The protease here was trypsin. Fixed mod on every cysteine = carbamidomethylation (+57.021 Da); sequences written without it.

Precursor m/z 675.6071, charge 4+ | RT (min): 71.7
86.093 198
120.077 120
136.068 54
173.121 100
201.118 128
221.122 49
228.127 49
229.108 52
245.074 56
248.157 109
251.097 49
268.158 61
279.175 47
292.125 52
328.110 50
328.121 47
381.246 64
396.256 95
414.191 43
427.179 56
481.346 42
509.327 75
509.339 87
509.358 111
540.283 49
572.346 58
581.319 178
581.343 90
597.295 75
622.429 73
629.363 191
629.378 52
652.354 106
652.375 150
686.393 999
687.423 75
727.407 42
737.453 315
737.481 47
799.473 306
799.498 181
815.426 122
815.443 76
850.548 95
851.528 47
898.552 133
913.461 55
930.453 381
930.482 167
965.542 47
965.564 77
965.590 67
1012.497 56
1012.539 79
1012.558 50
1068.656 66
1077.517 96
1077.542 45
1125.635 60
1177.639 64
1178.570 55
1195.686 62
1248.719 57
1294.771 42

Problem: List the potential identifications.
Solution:
  KPAVILDLDETVLNTFDYAGYLTK (confidence 99%)

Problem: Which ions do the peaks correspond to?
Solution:
248.157 → y2
279.175 → b3-H2O
292.125 → int YAG
381.246 → int PAVI
396.256 → b4
481.346 → a5
509.339 → b5
581.319 → y5
622.429 → b6
652.375 → y6
737.453 → b7
815.426 → y7
850.548 → b8
913.461 → y8-NH3
930.453 → y8
965.564 → b9
1077.517 → y9
1077.542 → b10-NH3
1177.639 → b11-H2O
1178.570 → y10
1195.686 → b11
1294.771 → b12

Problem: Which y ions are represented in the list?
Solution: y2, y5, y6, y7, y8, y9 and y10.